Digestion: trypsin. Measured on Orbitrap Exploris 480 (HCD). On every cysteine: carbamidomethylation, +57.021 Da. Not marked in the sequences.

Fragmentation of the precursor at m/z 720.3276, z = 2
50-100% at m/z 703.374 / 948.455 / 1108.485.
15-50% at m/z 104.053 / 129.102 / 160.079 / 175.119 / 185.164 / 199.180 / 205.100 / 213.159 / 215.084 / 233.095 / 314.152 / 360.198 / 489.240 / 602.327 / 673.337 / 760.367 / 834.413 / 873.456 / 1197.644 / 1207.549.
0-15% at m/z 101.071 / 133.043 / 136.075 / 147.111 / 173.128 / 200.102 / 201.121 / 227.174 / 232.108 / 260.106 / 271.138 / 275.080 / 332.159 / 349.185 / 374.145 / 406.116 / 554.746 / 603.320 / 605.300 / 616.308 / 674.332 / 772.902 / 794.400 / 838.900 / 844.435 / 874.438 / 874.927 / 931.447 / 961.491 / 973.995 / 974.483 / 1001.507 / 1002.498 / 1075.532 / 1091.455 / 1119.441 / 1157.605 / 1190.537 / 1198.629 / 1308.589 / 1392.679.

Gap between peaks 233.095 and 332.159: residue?
It works out to 99.064, which fits valine (V) (residue mass 99.068).

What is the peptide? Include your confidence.
* MTVCNMTIEGGAR, probability 0.99

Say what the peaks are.
1108.485 y10; 948.455 y9; 703.374 y7; 215.084 b2-H2O; 834.413 y8; 1207.549 y11; 233.095 b2; 314.152 b3-H2O; 489.240 y5; 602.327 y6; 360.198 y4; 205.100 a2; 175.119 y1; 104.053 immonium M; 260.106 int(VC); 1091.455 y10-NH3; 275.080 int(CN); 173.128 int(TV-CO); 1308.589 y12; 554.746 y10++; 133.043 immonium C(cam); 201.121 int(TV); 332.159 b3; 1190.537 y11-NH3

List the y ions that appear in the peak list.
y1, y4, y5, y6, y7, y8, y9, y10, y11 and y12.

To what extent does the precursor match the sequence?
The mass error is +2.7 ppm, as the calculated m/z is 720.3256.

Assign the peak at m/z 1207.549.
m/z 1207.549 = y11; the last 11 residues (VCNMTIEGGAR), charge 1+.

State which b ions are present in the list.
b2 and b3.